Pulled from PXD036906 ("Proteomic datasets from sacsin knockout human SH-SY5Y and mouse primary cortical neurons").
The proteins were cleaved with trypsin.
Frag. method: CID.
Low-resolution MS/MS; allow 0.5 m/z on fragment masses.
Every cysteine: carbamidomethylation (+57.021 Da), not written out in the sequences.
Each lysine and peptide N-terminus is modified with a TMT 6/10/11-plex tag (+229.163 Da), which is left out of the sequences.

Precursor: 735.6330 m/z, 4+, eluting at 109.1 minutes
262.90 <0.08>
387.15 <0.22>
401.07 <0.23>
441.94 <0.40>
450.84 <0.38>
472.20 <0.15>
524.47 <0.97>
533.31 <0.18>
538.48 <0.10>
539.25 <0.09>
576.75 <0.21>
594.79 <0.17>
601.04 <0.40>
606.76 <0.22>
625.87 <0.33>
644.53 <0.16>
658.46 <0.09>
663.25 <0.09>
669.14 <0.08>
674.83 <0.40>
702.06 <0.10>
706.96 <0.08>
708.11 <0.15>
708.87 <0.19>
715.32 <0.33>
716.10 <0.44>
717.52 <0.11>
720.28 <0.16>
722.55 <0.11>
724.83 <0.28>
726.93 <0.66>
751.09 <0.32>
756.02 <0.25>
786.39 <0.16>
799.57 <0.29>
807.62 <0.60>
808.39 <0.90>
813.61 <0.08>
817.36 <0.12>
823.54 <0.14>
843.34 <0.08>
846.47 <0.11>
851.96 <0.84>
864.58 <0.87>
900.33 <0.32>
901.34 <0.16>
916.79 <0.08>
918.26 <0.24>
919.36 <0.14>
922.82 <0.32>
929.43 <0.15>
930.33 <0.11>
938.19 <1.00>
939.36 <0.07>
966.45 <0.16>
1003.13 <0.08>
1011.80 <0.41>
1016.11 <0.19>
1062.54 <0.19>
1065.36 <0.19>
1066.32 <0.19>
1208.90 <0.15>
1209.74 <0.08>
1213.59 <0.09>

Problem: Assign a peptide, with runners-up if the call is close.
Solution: IEPFTTFFLNANDGKFDHPDR (confident, 99%)

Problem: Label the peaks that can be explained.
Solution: 938.19 is y14++ | 808.39 is y12++ | 864.58 is y13++ | 851.96 is b18+++ | 716.10 is b4+ | 1011.80 is y15++ | 674.83 is y15+++ | 601.04 is y8++ | 625.87 is y14+++ | 715.32 is y10++ | 751.09 is y11++ | 900.33 is b6-H2O+ | 756.02 is b11++ | 918.26 is b6+ | 387.15 is y3+ | 576.75 is y13+++ | 1065.36 is b7+ | 901.34 is b6-H2O+ isotope | 786.39 is y6+ | 720.28 is b10++ | 1208.90 is b17++ | 472.20 is b2+ | 823.54 is y19+++ | 919.36 is b6+ isotope | 817.36 is b5+ | 658.46 is y9++ | 262.90 is y4++

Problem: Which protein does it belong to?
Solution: Neurobeachin (Nbea, Q9EPN1), residues 2382 to 2402.